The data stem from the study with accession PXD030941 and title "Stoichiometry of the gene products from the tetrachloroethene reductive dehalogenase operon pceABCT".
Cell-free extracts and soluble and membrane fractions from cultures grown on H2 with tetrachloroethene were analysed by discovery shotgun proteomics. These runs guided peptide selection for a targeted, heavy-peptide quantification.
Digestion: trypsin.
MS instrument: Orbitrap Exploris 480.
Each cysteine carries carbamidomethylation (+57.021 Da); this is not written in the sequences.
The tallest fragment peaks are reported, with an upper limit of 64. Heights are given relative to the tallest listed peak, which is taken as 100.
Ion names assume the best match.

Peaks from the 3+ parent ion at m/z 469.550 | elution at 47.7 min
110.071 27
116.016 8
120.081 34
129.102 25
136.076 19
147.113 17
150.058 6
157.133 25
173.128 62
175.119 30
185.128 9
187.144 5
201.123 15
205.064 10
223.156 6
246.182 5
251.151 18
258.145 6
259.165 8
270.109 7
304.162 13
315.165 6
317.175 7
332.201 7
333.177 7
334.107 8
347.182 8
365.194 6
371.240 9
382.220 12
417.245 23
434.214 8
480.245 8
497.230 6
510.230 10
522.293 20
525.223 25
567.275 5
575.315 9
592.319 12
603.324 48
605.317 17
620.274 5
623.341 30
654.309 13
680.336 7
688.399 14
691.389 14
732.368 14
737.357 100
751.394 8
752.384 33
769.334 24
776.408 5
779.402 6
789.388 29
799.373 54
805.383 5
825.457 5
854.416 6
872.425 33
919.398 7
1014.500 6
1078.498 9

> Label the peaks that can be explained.
147.11 y1, 333.18 y3, 480.25 y4, 567.28 y5, 654.31 y6, 769.33 y7, 251.15 b2, 365.19 b3, 525.22 b4, 129.10 y1-H2O, 258.15 y2-H2O, 315.17 y3-H2O, 347.18 b3-H2O, 223.16 a2, 497.23 a4, 110.07 H immonium, 120.08 F immonium

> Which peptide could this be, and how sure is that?
HLNCLDSSFGEK
Reliability: 99%
Likely co-fragmented peptide: M(ox)GEWIER, 2+, precursor 468.72. Ions: 175.12 y1, 205.06 b2, 304.16 y2, 334.11 b3, 417.25 y3, 603.32 y4, 732.37 y5, 789.39 y6